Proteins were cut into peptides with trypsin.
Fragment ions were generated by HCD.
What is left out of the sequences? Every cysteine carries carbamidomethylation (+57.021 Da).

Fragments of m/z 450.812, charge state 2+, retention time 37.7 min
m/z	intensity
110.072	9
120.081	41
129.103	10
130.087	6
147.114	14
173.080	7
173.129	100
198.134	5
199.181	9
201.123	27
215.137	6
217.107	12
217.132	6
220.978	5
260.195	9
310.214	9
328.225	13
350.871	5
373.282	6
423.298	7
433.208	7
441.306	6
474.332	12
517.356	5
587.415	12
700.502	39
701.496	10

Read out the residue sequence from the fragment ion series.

Precursor m/z 450.812, charge 2+, neutral mass 899.609 Da.

The y series goes from the C-terminus, and its starting value is water plus a proton (19.018):
y1 147.114: +128.096 = K
y2 260.195: +113.081 = L/I
y3 373.282: +113.087 = L/I
y4 474.332: +101.050 = T
y5 587.415: +113.083 = L/I
y6 700.502: +113.087 = L/I
Last y ion to MH+: 200.11 = possibly L/I + S, or T + V

So far the sequence reads [gap 200.11]LLTLLK, with masses in place of the unread parts. L stands for leucine or isoleucine, which have the same mass.

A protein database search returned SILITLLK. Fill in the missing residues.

200.11 = SI (calculated 200.116)
Total: 899.606 Da calculated, 899.609 Da from the precursor.

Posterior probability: 99%
Annotation: {"129.103": "y1-H2O", "130.087": "y1-NH3", "147.114": "y1", "173.129": "a2", "201.123": "b2", "260.195": "y2", "310.214": "int(LIT-H2O)", "328.225": "int(LIT)", "373.282": "y3", "441.306": "int(ILIT)", "474.332": "y4", "587.415": "y5", "700.502": "y6"}